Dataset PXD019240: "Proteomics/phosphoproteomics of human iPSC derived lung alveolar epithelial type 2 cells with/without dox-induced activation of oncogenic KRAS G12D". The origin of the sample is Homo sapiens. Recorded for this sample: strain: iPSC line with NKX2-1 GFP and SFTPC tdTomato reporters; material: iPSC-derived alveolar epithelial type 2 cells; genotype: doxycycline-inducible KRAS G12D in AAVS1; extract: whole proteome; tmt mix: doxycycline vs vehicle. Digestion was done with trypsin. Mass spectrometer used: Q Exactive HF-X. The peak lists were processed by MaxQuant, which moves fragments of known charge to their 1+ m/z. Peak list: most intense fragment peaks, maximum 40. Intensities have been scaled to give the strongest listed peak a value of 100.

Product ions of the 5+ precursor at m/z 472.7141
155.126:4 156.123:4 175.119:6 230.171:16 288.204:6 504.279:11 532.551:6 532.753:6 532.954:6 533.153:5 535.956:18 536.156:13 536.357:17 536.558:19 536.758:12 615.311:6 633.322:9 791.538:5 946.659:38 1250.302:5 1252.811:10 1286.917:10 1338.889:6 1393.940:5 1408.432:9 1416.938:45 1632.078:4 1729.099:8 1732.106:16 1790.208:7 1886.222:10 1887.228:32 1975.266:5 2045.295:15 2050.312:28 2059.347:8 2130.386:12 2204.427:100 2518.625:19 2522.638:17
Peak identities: y5 = 1286.917, y11 = 2059.347, whole tag = 230.171
First choice: [TMT6plex]-AASGEAK[TMT6plex]PK[TMT6plex]VK[TMT6plex]K[TMT6plex], uncertain, 60%